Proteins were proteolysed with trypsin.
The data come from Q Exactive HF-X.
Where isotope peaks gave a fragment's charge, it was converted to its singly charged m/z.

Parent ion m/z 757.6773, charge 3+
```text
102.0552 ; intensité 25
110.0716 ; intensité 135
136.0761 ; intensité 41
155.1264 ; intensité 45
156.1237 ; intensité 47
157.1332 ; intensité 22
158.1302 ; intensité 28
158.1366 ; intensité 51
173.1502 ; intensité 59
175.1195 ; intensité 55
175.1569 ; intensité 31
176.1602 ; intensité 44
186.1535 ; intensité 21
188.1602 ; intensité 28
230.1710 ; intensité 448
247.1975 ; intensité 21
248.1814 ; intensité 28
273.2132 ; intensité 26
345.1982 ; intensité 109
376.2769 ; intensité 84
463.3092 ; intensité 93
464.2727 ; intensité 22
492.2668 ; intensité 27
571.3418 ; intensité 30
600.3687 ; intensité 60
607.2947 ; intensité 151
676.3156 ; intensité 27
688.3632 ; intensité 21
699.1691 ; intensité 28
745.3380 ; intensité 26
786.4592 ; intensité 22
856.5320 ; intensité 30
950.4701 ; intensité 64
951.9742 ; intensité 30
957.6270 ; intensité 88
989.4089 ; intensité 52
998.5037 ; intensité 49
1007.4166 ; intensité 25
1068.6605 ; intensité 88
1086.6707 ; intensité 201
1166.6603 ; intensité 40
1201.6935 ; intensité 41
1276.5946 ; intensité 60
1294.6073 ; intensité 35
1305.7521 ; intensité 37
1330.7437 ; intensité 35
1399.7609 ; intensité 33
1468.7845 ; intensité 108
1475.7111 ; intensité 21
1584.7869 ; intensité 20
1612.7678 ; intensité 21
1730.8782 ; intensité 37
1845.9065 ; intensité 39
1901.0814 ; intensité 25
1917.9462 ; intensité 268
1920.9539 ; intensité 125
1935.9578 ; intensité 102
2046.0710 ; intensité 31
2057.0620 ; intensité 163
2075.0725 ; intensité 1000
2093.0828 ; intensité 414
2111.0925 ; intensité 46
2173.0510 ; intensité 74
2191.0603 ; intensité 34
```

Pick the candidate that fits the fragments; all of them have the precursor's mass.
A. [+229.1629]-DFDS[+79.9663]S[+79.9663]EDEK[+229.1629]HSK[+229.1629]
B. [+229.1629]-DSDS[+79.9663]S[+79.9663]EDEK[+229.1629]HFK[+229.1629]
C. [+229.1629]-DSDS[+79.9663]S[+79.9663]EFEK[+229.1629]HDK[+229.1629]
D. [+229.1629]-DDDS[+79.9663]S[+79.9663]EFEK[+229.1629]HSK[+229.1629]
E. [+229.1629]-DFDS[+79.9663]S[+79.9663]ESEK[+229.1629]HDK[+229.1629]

Candidate A: [+229.1629]-DFDS[+79.9663]S[+79.9663]EDEK[+229.1629]HSK[+229.1629]. b and y ions matched to peaks: 10 for A, 2 for B, 2 for C, 6 for D and 6 for E.

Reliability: 99%
Peaks accounted for: 102.0552: immonium E | 110.0716: immonium H | 230.1710: intact tag | 345.1982: b1 | 376.2769: y1 | 463.3092: y2 | 464.2727: a2 | 492.2668: b2 | 600.3687: y3 | 607.2947: b3 | 676.3156: b4-H3PO4 | 957.6270: y4 | 1068.6605: y5-H2O | 1086.6707: y5 | 1201.6935: y6 | 1330.7437: y7 | 1399.7609: y8-H3PO4